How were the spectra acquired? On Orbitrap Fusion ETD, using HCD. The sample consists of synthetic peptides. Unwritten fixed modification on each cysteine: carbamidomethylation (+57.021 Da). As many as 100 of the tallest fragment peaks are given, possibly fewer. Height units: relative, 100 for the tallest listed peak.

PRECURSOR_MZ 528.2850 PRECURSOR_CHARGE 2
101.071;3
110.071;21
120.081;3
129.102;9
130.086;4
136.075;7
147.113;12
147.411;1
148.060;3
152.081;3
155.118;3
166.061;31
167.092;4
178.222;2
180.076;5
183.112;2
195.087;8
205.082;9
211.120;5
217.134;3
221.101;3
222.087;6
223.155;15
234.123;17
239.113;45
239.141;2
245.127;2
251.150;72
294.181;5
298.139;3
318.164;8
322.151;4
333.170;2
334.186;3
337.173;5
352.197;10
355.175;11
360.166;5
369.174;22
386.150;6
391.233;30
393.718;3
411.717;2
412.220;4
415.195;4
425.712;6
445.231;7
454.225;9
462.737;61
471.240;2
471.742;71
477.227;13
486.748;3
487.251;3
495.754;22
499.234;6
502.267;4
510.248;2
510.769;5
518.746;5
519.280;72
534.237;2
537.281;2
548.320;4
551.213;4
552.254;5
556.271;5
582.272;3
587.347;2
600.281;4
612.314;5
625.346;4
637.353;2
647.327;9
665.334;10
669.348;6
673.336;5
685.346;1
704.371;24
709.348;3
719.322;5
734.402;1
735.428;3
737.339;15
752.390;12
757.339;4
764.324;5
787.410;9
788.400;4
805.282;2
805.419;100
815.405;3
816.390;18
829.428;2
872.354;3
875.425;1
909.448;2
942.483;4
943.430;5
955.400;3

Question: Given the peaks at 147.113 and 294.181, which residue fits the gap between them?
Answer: The gap is 147.068, which matches phenylalanine (F), residue mass 147.068.

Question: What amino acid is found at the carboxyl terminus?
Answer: Lysine, written K.

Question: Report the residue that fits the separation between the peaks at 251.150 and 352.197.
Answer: The difference is 101.047, which corresponds to threonine (T), residue mass 101.048.

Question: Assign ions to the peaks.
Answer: 147.113 y1, 294.181 y2, 391.233 y3, 704.371 y6, 805.419 y7, 942.483 y8, 471.742 y8(2+), 251.150 b2, 352.197 b3, 537.281 b5, 665.334 b6, 333.170 b6(2+), 909.448 b8, 129.102 y1-18, 130.086 y1-17, 502.267 y4-17, 787.410 y7-18, 788.400 y7-17, 462.737 y8-18(2+), 334.186 b3-18, 223.155 a2, 211.120 internal-HT-28, 217.134 internal-PF-28, 221.101 internal-HT-18, 239.113 internal-HT, 245.127 internal-PF, 415.195 internal-TGQQ, 101.071 immonium Q, 110.071 immonium H, 120.081 immonium F

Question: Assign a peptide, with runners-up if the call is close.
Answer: IHTGQQPFK - near certain, 99%

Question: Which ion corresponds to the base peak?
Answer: Peak m/z 805.419 -> y7: the last 7 residues (TGQQPFK), charge 1+.